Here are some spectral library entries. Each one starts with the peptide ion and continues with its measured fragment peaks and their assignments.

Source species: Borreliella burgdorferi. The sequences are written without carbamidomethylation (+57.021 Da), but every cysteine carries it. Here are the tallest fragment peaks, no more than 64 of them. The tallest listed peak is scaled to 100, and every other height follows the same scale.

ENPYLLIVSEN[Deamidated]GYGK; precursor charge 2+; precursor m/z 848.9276
120.08 44
129.07 34
129.10 68 y1-H2O
130.09 23 y1-NH3
131.08 13
136.08 55 Imm-Y
141.07 74
147.11 40 y1
159.08 33
159.09 11
175.12 44
186.09 25
187.15 11
199.18 100
204.14 25 y2
212.11 13
216.10 12 a2
227.18 67
233.13 58
240.10 51
243.14 30
244.10 39 b2
249.12 23
251.13 18
258.11 11
260.20 11
261.09 30
261.13 51
270.11 94
277.12 26
288.12 34
297.12 34
303.84 12
314.15 15
323.14 28 b3-H2O
326.14 11
331.24 13
362.14 12
374.21 40
390.15 14
401.29 14
408.16 39
424.22 28 y4
446.26 39
486.20 13 b4-H2O
487.30 12
571.40 32
575.31 38
674.38 25
755.33 38 y7
775.42 12
784.51 48
854.41 43 y8
889.47 44
956.56 69
967.47 38 y9
1002.55 22
1027.60 76
1080.56 25 y10
1131.60 31
1212.69 54
1262.64 14
1340.71 11
1469.79 12
ID confidence: confident

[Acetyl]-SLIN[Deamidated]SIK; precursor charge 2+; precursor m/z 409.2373
84.04 8
84.08 6 Imm-K-NH3
86.10 100 Imm-L/I
99.09 3
102.06 6 a1
110.07 1
120.08 2
129.07 17
129.10 12 y1-H2O
130.09 12 y1-NH3
136.08 1
147.11 35 y1
169.13 2
170.12 3
173.13 6 int SI-CO
178.13 1
178.21 1
183.11 2 int SI-H2O
197.13 68
199.18 2
201.12 5 int SI
203.07 3 int N[Deamidated]S
215.14 39 a2
225.12 5 b2-H2O
229.12 12 int IN[Deamidated]
233.17 1
242.19 1 y2-H2O
243.13 3 b2
260.20 11 y2
270.15 2
279.17 1 y5-H2O²⁺
288.16 1
288.17 4 y5²⁺
294.18 1
298.14 14 int IN[Deamidated]S-H2O
316.15 20 int IN[Deamidated]S
329.22 1 y3-H2O
338.21 2 b3-H2O
347.23 32 y3
367.27 2
383.23 6
401.24 5
407.23 1
411.22 4
429.24 2 int LIN[Deamidated]S
444.25 8 y4-H2O
445.23 2 y4-NH3
462.26 63 y4
556.32 1
557.33 5 y5-H2O
575.34 65 y5
688.42 2 y6
ID confidence: confident